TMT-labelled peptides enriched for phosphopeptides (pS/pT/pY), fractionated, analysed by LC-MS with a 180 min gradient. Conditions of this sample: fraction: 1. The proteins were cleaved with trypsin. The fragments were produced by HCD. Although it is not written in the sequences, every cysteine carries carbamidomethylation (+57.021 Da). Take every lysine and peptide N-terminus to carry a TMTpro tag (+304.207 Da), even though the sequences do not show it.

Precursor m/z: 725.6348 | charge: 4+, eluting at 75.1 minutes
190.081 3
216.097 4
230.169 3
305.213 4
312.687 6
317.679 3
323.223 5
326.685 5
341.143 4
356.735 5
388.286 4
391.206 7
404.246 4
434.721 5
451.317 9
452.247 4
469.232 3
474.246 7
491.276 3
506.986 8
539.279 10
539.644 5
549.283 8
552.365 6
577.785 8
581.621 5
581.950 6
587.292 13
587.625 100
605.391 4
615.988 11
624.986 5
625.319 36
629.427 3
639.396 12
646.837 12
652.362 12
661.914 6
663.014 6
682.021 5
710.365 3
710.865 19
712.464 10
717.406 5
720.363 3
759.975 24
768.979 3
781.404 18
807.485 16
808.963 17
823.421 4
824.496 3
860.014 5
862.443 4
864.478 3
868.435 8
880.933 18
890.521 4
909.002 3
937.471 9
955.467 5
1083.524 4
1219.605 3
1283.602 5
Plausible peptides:
  M[Oxidation]SLESSQAEPVKT[Phospho]PASTK [99%]
Precursor mass error: -4.5 ppm
Ion assignments: 305.213 is cleaved tag; 404.246 is y5++; 451.317 is y1; 452.247 is b1; 539.279 is b2; 539.644 is y9+++; 552.365 is y2; 629.427 is int PVK; 639.396 is y3; 652.362 is b3; 661.914 is y7-H3PO4++; 717.406 is b4-CH4SO; 759.975 is y9-H3PO4++; 781.404 is b4; 807.485 is y5; 808.963 is y9++; 824.496 is y10-H3PO4++; 860.014 is y11-H3PO4++; 864.478 is y10-H2O++; 868.435 is b5; 890.521 is y6-H3PO4; 909.002 is y11++; 955.467 is b6; 1083.524 is b7; 1219.605 is b9-CH4SO; 1283.602 is b9